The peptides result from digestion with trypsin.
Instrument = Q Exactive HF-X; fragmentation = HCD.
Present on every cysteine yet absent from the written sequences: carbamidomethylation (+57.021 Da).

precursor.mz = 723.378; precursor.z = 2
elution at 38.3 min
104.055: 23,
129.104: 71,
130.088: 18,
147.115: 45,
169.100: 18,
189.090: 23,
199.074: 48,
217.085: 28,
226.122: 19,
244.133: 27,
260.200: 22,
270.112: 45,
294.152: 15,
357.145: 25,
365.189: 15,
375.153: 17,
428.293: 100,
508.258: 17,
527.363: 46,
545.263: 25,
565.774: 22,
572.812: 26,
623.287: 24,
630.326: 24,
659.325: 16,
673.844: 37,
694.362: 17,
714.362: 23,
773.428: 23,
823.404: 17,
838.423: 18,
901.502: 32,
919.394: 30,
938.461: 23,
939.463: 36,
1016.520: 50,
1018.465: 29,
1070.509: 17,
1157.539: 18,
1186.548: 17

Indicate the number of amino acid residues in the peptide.
Residue count: 14.

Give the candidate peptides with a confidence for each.
VSDKDGAMDVPAIK
How sure: 99%
Alternatives: n/a

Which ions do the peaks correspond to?
147.115: y1, 260.200: y2, 428.293: y4, 527.363: y5, 773.428: y7, 1016.520: y10, 572.812: y11++, 630.326: y12++, 673.844: y13++, 545.263: b5, 919.394: b9, 1018.465: b10, 1186.548: b12, 129.104: y1-H2O, 130.088: y1-NH3, 169.100: b2-H2O, 244.133: internal DK, 104.055: Imm-M

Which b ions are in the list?
b5, b9, b10 and b12.